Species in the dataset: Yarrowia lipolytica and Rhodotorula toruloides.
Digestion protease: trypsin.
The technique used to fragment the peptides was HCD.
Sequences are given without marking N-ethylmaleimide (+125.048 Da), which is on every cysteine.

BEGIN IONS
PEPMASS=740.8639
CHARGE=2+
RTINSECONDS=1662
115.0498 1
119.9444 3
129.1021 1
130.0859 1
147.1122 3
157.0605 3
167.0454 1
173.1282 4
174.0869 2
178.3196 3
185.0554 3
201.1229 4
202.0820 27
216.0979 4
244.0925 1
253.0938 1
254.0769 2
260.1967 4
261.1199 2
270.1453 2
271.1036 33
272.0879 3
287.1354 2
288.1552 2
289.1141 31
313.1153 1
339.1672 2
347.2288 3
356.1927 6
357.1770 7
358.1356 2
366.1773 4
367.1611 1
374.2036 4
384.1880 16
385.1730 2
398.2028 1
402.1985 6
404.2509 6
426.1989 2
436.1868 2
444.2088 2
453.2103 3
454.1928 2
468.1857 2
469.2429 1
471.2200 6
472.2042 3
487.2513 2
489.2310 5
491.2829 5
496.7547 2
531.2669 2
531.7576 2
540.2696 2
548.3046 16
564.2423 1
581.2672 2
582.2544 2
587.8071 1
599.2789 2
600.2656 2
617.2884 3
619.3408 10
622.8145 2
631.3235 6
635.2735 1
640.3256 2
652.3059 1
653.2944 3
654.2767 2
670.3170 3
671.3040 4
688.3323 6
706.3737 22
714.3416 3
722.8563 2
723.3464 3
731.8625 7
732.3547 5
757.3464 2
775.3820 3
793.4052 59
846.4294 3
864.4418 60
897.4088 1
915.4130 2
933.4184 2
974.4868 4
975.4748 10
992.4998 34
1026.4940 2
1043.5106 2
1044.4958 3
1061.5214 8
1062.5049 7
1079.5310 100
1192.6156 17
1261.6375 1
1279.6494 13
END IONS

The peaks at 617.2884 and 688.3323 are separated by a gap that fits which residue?
Subtraction gives 71.0439, which matches the residue mass of alanine (A) (71.0371).

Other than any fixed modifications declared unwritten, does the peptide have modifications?
No reportable modification.

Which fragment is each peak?
y1: 147.1122
y2: 260.1967
y3: 347.2288
y4: 404.2509
y5: 491.2829
y6: 548.3046
y7: 619.3408
y8: 706.3737
y9: 793.4052
y10: 864.4418
y11: 992.4998
y11++: 496.7547
y12: 1079.5310
y12++: 540.2696
y13: 1192.6156
y14: 1279.6494
y14++: 640.3256
b2: 202.0820
b3: 289.1141
b4: 402.1985
b5: 489.2310
b6: 617.2884
b7: 688.3323
b10: 933.4184
y1-H2O: 129.1021
y1-NH3: 130.0859
y10-H2O: 846.4294
y11-H2O: 974.4868
y11-NH3: 975.4748
y12-H2O: 1061.5214
y12-NH3: 1062.5049
y12-NH3++: 531.7576
y13-H2O++: 587.8071
y14-H2O: 1261.6375
y14-H2O++: 631.3235
b2-NH3: 185.0554
b3-H2O: 271.1036
b3-NH3: 272.0879
b4-H2O: 384.1880
b4-NH3: 385.1730
b5-H2O: 471.2200
b5-NH3: 472.2042
b6-H2O: 599.2789
b6-NH3: 600.2656
b7-H2O: 670.3170
b7-NH3: 671.3040
b8-H2O: 757.3464
b10-H2O: 915.4130
a2: 174.0869
a3: 261.1199
a4: 374.2036
precursor-H2O++: 731.8625
precursor-NH3++: 732.3547
int. SL-CO: 173.1282
int. SL: 201.1229
int. SQ: 216.0979
int. SLS-H2O: 270.1453
int. SQA: 287.1354
int. SLS: 288.1552

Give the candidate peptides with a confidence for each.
{"SNSLSQASSAGSGSLK": "99%"}

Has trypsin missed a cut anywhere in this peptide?
Zero.

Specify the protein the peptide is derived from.
BY PROTMAP: gi|647400084|emb|CDR45189.1| RHTO0S10e06480g1_1 [Rhodosporidium toruloides] (FGENESH: predicted gene_6.136, A0A0K3CEK7, Rhodotorula toruloides), residues 140 to 155 (not unique: other genes encoding it, 2).

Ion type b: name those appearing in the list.
b2, b3, b4, b5, b6, b7 and b10.